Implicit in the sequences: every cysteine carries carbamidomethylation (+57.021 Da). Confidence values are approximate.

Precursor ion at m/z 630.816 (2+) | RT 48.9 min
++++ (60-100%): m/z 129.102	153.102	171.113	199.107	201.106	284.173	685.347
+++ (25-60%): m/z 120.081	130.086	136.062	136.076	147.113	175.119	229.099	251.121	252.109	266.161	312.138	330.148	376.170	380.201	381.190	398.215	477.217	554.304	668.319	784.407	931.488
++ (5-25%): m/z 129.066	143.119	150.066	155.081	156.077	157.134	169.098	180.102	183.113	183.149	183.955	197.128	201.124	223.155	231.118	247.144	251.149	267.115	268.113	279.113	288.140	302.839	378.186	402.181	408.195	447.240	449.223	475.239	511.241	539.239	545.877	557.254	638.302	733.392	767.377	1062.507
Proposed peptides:
#1 TPMFVMGVNHK, 0.99
PTMs: none; Chemical formula: C56H89N15O14S2; Calculated monoisotopic mass: 1259.6155 Da; Species: Proteus mirabilis; Observed mass: 1259.617 Da; Termini: one end was not made by the enzyme; Order not fixed by the main ion series: T1-P2, G7-V8
Peak labels:
171.11,a2
129.10,y1-H2O
199.11,b2
201.11,internal-PM-CO
284.17,y2
685.35,y6
229.10,internal-PM
120.08,Imm-F
931.49,y8
266.16,y2-H2O
784.41,y7
376.17,internal-PMF
398.22,y3
554.30,y5
330.15,b3
312.14,b3-H2O
252.11,internal-NH
147.11,y1
130.09,y1-NH3
477.22,b4
381.19,y3-NH3
380.20,y3-H2O
668.32,y6-NH3
475.24,internal-PMFV
449.22,a4
1062.51,y9
378.19,internal-MFV
767.38,y7-NH3
247.14,internal-FV
231.12,internal-VM
402.18,internal-MGVN
288.14,internal-VMG

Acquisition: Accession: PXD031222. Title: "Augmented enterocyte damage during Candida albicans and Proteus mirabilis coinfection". Species listed for the study: Candida albicans and Proteus mirabilis HI4320. The sample: strain: HI4320; medium: KBM cell culture medium; treatment: none (unconditioned medium); time: 5 h. The digestion used trypsin. Spectrometer: Q Exactive HF.